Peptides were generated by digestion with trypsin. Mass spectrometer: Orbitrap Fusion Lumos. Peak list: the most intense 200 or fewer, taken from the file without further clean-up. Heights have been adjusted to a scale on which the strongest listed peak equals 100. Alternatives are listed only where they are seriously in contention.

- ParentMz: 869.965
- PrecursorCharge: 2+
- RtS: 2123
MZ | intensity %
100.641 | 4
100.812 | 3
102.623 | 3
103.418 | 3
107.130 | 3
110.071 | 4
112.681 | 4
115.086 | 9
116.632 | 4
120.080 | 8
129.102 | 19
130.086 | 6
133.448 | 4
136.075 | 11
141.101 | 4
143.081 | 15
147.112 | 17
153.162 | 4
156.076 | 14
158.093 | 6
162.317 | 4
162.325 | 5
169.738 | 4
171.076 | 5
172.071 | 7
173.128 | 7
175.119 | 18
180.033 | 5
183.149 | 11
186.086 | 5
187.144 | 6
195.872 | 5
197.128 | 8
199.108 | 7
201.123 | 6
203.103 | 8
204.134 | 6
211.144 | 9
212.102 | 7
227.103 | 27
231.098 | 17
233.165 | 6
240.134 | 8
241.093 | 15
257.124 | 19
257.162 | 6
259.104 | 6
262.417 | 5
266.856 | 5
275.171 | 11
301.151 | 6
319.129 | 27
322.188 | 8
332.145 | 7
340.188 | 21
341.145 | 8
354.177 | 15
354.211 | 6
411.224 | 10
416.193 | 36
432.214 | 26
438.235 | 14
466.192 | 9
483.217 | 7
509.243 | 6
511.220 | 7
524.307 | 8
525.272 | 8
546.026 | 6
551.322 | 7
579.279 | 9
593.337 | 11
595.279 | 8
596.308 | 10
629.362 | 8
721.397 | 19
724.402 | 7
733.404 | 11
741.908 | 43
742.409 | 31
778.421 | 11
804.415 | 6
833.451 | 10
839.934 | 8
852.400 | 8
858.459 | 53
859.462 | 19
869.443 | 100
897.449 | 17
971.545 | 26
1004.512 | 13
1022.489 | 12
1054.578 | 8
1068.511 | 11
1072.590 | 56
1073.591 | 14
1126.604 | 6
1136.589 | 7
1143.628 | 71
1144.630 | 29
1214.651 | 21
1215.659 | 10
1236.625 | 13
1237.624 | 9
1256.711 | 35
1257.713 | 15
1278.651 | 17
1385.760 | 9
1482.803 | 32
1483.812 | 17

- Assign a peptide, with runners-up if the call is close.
  AANPELATLHQATVFR - very high, 99%

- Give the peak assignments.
  110.07: imm. H, 115.09: a2, 120.08: imm. F, 143.08: b2, 158.09: y1-NH3, 173.13: internal TV-CO, 175.12: y1, 186.09: internal AN, 199.11: internal PE-CO, 201.12: internal TV, 212.10: internal NP, 227.10: internal PE, 257.12: b3, 301.15: internal QAT, 322.19: y2, 340.19: internal PEL, 341.15: internal NPE, 354.18: b4, 411.22: internal PELA, 466.19: b5-NH3, 483.22: b5, 579.28: b6-NH3, 593.34: y5, 596.31: b6, 721.40: y6, 733.40: y13-NH3^2+, 741.91: y13^2+, 742.41: y13^2+ isotope, 858.46: y7, 859.46: y7 isotope, 971.55: y8, 1054.58: y9-H2O, 1072.59: y9, 1073.59: y9 isotope, 1126.60: y10-NH3, 1143.63: y10, 1144.63: y10 isotope, 1256.71: y11, 1257.71: y11 isotope, 1385.76: y12, 1482.80: y13, 1483.81: y13 isotope
Probably co-isolated: TETEPIGNPTM(ox)TLYR, charge 2, m/z 869.92; its peaks: 231.10: b2, 332.15: b3, 897.45: y7, 1068.51: y9, 1278.65: y11